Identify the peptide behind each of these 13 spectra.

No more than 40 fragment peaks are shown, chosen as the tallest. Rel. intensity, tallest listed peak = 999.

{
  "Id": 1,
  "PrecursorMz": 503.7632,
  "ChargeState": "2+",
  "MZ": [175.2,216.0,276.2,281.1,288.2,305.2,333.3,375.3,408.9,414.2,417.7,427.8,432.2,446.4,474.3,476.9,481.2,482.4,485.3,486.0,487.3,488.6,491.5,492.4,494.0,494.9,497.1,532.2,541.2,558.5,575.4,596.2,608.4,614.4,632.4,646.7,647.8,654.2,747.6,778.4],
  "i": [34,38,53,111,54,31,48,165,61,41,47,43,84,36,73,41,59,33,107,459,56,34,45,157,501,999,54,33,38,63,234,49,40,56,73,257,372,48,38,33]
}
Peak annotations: 175.2 is y1, 288.2 is y2, 333.3 is a4, 375.3 is y3, 414.2 is b5-H2O, 432.2 is b5, 474.3 is y4, 494.9 is prec-H2O^2, 558.5 is y5-NH3, 575.4 is y5, 614.4 is b7-H2O, 632.4 is b7, 747.6 is y7
Best candidate: GDSTATVSIR
Match confidence: confident, 99%
Close rivals: none

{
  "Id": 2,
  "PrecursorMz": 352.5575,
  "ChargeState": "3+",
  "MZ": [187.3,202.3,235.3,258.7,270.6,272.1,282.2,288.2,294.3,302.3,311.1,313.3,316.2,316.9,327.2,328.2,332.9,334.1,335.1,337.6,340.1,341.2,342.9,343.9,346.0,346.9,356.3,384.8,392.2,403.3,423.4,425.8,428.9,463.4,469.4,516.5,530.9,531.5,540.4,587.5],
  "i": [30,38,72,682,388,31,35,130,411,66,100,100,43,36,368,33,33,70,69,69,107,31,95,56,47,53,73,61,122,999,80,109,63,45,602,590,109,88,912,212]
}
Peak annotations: 235.3 is b5^2, 270.6 is b6^2, 288.2 is y2, 294.3 is y5^2, 327.2 is b7^2, 356.3 is b4, 384.8 is b8^2, 403.3 is y3, 469.4 is b5, 516.5 is y4, 540.4 is b6, 587.5 is y5
Best candidate: KGGIIAIDLR
Match confidence: confident, 99%
Close rivals: none

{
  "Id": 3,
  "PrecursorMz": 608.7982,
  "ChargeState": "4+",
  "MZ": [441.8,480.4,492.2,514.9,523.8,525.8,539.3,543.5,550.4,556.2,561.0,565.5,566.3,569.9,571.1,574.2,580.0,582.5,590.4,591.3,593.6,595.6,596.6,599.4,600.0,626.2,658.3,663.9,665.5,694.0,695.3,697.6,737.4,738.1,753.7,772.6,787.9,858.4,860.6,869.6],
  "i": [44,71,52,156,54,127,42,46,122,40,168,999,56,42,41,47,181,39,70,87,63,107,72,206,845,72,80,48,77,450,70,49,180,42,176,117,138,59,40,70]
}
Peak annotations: 525.8 is y16^3, 539.3 is b6, 550.4 is y11^2, 580.0 is y17^3, 658.3 is b14-H2O^2, 694.0 is y14^2, 695.3 is b8, 737.4 is y15^2, 787.9 is y16^2, 858.4 is b9, 869.6 is y17^2
Best candidate: VGPATLGVYTSGDDAHSTNVNASAK
Match confidence: fairly confident, 90%
Close rivals: none

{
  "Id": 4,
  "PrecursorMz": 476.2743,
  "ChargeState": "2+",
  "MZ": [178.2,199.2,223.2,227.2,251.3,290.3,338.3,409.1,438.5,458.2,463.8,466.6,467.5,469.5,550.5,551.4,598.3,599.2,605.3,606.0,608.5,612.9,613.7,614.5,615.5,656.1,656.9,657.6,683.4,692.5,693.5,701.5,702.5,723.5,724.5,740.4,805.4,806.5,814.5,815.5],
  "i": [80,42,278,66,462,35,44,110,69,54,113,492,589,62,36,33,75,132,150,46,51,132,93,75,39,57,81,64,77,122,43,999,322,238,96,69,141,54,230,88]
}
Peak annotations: 223.2 is a2, 251.3 is b2, 338.3 is b3, 467.5 is prec-H2O^2, 614.5 is y5, 615.5 is y5+i, 683.4 is y6-H2O, 692.5 is b6, 693.5 is b6+i, 701.5 is y6, 702.5 is y6+i, 805.4 is b7, 806.5 is b7+i, 814.5 is y7, 815.5 is y7+i
Best candidate: HISPWALK
Match confidence: confident, 99%
Close rivals: none

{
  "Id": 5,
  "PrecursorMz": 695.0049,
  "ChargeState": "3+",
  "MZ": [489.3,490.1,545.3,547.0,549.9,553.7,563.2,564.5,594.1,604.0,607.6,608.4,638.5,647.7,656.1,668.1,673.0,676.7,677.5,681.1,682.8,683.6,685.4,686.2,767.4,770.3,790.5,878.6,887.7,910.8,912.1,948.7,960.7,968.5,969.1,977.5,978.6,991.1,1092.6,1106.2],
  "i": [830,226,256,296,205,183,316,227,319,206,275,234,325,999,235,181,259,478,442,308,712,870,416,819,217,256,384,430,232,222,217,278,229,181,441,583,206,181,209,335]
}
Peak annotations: 489.3 is y8^2, 547.0 is y9^2, 553.7 is b10^2, 563.2 is b5, 604.0 is y10^2, 638.5 is y5, 647.7 is y11^2, 767.4 is y6, 790.5 is b7, 878.6 is b16-H2O^2, 887.7 is b16^2, 968.5 is y17^2, 977.5 is y8, 978.6 is y8+i, 1092.6 is y9
Best candidate: M[+15.9949]SNTLNLSNDPIENTLYK
Match confidence: confident, 99%
Close rivals: none

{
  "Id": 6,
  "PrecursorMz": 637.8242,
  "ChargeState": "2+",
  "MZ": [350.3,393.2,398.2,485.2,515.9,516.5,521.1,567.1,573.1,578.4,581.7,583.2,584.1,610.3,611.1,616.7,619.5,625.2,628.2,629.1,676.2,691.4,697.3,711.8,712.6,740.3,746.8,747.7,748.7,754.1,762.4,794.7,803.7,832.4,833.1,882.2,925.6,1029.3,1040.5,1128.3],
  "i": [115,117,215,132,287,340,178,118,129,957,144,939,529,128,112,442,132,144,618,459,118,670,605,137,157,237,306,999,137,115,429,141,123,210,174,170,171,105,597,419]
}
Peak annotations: 350.3 is b3, 393.2 is y3, 485.2 is a4, 521.1 is y4, 578.4 is y5, 691.4 is y6, 697.3 is b6, 754.1 is b7, 762.4 is y7, 882.2 is b8, 925.6 is y8, 1029.3 is b9, 1040.5 is y9, 1128.3 is b10
Best candidate: YADYAIGQFVK
Match confidence: confident, 99%
Close rivals: none

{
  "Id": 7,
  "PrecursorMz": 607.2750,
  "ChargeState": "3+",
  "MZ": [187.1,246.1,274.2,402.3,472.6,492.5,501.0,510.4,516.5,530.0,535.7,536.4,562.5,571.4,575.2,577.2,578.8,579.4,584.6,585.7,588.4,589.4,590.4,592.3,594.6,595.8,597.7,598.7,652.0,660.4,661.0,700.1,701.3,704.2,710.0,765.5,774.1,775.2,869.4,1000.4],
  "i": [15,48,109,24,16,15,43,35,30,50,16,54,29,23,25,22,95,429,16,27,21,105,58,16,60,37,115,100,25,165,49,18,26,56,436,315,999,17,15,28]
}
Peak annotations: 246.1 is a2, 274.2 is b2, 402.3 is b3, 516.5 is y14^3, 530.0 is y10^2, 660.4 is y12^2, 710.0 is y13^2, 774.1 is y14^2
Best candidate: SWQVNFNSANDTSGHR
Match confidence: fairly confident, 90%
Close rivals: none

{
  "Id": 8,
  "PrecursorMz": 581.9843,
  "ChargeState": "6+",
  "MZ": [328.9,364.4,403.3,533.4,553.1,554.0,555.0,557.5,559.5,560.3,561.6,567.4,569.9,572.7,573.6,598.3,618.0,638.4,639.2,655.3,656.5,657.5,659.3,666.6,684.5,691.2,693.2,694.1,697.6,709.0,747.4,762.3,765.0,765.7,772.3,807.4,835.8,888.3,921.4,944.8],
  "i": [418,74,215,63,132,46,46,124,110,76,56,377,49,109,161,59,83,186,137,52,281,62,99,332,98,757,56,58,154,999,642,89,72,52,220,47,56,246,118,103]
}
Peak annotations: 328.9 is y6^2, 364.4 is y7^2, 403.3 is y3, 559.5 is y5, 638.4 is b13^2 or y6-H2O, 656.5 is y6, 657.5 is y6+i, 944.8 is b27^3
Best candidate: VVNPLGKPIDGKGDIDTQHSHPLEIVAPGVIDR
Match confidence: fairly confident, 90%
Close rivals: none

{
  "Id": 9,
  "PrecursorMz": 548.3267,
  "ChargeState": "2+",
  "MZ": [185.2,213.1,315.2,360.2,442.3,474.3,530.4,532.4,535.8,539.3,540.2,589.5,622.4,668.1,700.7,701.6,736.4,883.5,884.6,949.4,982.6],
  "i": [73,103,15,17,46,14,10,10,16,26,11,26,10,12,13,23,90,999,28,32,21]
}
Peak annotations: 185.2 is a2, 213.1 is b2, 360.2 is b3, 442.3 is y7^2, 539.3 is prec-H2O^2, 589.5 is y5, 736.4 is y6, 883.5 is y7, 884.6 is y7+i, 949.4 is b8, 982.6 is y8
Best candidate: IVFFDTLLK
Match confidence: confident, 98%
Close rivals: none

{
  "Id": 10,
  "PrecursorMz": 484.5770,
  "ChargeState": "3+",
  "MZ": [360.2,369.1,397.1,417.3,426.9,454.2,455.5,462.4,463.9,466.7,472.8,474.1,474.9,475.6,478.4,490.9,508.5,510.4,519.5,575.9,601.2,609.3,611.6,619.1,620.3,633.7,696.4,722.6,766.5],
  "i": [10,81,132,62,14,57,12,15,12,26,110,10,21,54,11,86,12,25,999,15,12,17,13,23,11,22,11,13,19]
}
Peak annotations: 397.1 is b4-H2O, 417.3 is y7^2, 454.2 is b5-H2O, 472.8 is b9^2, 490.9 is y8^2, 510.4 is y9-H2O^2, 519.5 is y9^2, 619.1 is b6, 633.7 is y11^2
Best candidate: EGDLGFHTSYVVK
Match confidence: confident, 99%
Close rivals: none

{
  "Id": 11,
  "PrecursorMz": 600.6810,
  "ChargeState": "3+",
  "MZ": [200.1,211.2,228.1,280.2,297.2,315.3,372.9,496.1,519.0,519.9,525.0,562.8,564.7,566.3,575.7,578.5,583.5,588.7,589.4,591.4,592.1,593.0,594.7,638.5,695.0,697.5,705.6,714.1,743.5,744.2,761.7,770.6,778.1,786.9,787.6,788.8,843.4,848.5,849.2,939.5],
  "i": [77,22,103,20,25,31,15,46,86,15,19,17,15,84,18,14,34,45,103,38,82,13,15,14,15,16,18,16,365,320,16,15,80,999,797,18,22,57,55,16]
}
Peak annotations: 200.1 is a2, 211.2 is b2-NH3, 228.1 is b2, 297.2 is b3-H2O, 315.3 is b3, 496.1 is y13^3, 519.0 is y14-H2O^3, 743.5 is y13^2, 744.2 is y6, 786.9 is y14^2, 843.4 is y15^2
Best candidate: NLSPLFGVIDKQDIIK
Match confidence: confident, 99%
Close rivals: none

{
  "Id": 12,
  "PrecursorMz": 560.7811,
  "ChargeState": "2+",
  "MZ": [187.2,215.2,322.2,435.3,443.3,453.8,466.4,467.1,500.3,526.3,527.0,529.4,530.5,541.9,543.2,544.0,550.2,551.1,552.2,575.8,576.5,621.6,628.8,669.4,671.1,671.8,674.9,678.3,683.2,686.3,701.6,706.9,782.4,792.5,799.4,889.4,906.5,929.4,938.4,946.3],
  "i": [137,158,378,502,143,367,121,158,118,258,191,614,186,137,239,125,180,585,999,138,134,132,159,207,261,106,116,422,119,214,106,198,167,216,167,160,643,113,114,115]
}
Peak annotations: 187.2 is a2, 215.2 is b2, 322.2 is y2, 435.3 is y3, 443.3 is b4, 453.8 is y7^2, 500.3 is b5, 552.2 is prec-H2O^2, 669.4 is b6-NH3, 678.3 is y5, 686.3 is b6, 782.4 is b7-NH3, 792.5 is y6, 799.4 is b7, 889.4 is y7-NH3, 906.5 is y7
Best candidate: DVNNGWLFR
Match confidence: confident, 99%
Close rivals: none

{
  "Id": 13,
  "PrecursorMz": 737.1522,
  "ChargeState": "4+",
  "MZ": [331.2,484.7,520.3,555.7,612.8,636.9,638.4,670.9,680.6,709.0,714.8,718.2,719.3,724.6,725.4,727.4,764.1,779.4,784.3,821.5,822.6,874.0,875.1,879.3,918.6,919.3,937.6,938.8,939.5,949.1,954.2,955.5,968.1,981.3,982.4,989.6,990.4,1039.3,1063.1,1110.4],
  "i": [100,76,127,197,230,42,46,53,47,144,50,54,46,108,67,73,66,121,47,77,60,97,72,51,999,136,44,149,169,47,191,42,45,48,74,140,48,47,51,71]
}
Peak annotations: 520.3 is b10^2, 555.7 is b11^2, 612.8 is y18^3, 670.9 is y13^2, 709.0 is y21^3, 727.4 is y14^2, 779.4 is y23^3, 821.5 is b8, 874.0 is y27^3, 918.6 is y18^2, 954.2 is y19^2, 989.6 is y20^2 or b20^2, 1039.3 is b10, 1063.1 is y21^2, 1110.4 is b11
Best candidate: YYAAAAPIFAAPDAVLSDLGLLLDGKPGR
Match confidence: fairly confident, 90%
Close rivals: none

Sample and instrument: Organisms in this study: Bathymodiolus thermophilus and Bathymodiolus azoricus. The digesting enzyme was trypsin. The fragment scans are low resolution (about ±0.5 m/z).